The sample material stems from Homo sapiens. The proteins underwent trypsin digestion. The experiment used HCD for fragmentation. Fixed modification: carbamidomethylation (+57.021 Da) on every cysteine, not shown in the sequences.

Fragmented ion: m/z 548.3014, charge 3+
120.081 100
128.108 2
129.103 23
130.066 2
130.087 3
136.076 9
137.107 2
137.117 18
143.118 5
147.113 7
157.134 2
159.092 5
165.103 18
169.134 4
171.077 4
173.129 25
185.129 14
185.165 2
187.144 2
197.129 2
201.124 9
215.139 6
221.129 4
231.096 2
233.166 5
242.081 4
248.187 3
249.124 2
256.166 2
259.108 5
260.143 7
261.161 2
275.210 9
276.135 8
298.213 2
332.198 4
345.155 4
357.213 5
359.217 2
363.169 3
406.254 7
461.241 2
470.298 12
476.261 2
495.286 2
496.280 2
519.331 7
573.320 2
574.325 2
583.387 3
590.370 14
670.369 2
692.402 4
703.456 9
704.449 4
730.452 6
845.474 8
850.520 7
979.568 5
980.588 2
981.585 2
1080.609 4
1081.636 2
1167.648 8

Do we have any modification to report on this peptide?
None to report.

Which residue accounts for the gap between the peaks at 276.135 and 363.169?
Observed difference: 87.034. Matching residue: serine (S). Residue mass: 87.032.

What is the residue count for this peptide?
14 residues long.

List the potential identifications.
{"FQSISTEFLALMKK": "99%"}

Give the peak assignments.
120.081 F immonium; 129.103 y1-18; 130.087 y1-17; 147.113 y1; 157.134 internal LA-28; 173.129 internal SI-28; 185.129 internal LA; 201.124 internal SI; 231.096 internal TE; 233.166 internal FL-28; 259.108 b2-17; 260.143 internal MK; 261.161 internal FL; 275.210 y2; 276.135 b2; 298.213 internal LAL; 332.198 internal FLA; 345.155 b3-18; 363.169 b3; 406.254 y3; 461.241 internal EFLA; 519.331 y4; 590.370 y5; 703.456 y6; 850.520 y7; 979.568 y8; 1080.609 y9; 1167.648 y10

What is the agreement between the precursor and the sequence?
The deviation from the calculated m/z of 548.3006 is +1.4 ppm.